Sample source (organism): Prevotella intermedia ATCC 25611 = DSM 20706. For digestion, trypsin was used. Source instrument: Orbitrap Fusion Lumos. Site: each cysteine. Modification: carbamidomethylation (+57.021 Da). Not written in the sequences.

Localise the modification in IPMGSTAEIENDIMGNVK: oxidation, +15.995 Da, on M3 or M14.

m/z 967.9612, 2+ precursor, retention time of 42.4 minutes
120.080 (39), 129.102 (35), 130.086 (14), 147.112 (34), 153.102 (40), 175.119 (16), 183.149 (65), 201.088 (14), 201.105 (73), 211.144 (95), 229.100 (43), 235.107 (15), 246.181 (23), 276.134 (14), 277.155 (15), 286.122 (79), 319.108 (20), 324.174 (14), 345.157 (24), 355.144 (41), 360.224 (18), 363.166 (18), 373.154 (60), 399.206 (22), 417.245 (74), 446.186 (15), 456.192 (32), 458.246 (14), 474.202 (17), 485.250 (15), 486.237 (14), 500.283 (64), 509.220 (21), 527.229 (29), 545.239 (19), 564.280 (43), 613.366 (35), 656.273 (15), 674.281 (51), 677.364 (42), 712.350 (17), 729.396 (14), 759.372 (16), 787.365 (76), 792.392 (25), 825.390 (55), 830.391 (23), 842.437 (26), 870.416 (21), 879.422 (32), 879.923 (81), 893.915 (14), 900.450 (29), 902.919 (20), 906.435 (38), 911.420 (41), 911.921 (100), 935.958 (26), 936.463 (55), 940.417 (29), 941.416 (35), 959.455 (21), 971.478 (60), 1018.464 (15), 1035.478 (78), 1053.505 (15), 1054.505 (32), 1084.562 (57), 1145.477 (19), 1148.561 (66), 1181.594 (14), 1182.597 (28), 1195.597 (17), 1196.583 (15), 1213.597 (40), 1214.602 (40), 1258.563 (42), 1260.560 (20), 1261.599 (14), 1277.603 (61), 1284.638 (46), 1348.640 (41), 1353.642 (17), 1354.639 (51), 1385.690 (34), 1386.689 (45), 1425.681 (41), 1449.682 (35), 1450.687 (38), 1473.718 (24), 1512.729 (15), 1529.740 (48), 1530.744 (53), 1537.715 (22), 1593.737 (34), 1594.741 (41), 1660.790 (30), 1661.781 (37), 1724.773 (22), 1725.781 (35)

Evidence: b8+ at 787.365, y9+ at 1035.478 and y10+ at 1148.561. Fits M14. Does not fit M3. The modified residue is M14: IPMGSTAEIENDIM(ox)GNVK.

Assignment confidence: 99%
Explained peaks: [(129.102, "y1-H2O+"), (130.086, "y1-NH3+"), (147.112, "y1+"), (183.149, "a2+"), (211.144, "b2+"), (246.181, "y2+"), (286.122, "PMG internal"), (319.108, "M(ox)GN internal"), (324.174, "b3-H2O+"), (360.224, "y3+"), (373.154, "PMGS internal"), (399.206, "b4+"), (417.245, "y4+"), (458.246, "a5+"), (474.202, "PMGST internal"), (486.237, "b5+"), (500.283, "y5-CH4SO+"), (545.239, "PMGSTA internal"), (564.280, "y5+"), (613.366, "y6-CH4SO+"), (677.364, "y6+"), (759.372, "a8+"), (787.365, "b8+"), (792.392, "y7+"), (842.437, "y8-CH4SO+"), (879.422, "y17-CH4SO++"), (900.450, "b9+"), (906.435, "y8+"), (911.420, "y17++"), (935.958, "prec-CH4SO++"), (936.463, "prec-CH4SO++ isotope"), (959.455, "prec-NH3++"), (971.478, "y9-CH4SO+"), (1035.478, "y9+"), (1084.562, "y10-CH4SO+"), (1148.561, "y10+"), (1213.597, "y11-CH4SO+"), (1214.602, "y11-CH4SO+ isotope"), (1258.563, "b12+"), (1277.603, "y11+"), (1284.638, "y12-CH4SO+"), (1348.640, "y12+"), (1353.642, "b13-H2O+"), (1385.690, "y13-CH4SO+"), (1386.689, "y13-CH4SO+ isotope"), (1449.682, "y13+"), (1450.687, "y13+ isotope"), (1529.740, "y15-CH4SO+"), (1530.744, "y15-CH4SO+ isotope"), (1593.737, "y15+"), (1594.741, "y15+ isotope"), (1660.790, "y16-CH4SO+"), (1661.781, "y16-CH4SO+ isotope"), (1724.773, "y16+"), (1725.781, "y16+ isotope")]
Another precursor seems to contribute: GAFSFAGDKIDNPEFYR, charge 2, m/z 967.45; its peaks: y1+ 175.119, b3+ 276.134, b4+ 363.166, y3+ 485.250, y6+ 825.390, y7+ 940.417, y8+ 1053.505, y9+ 1181.594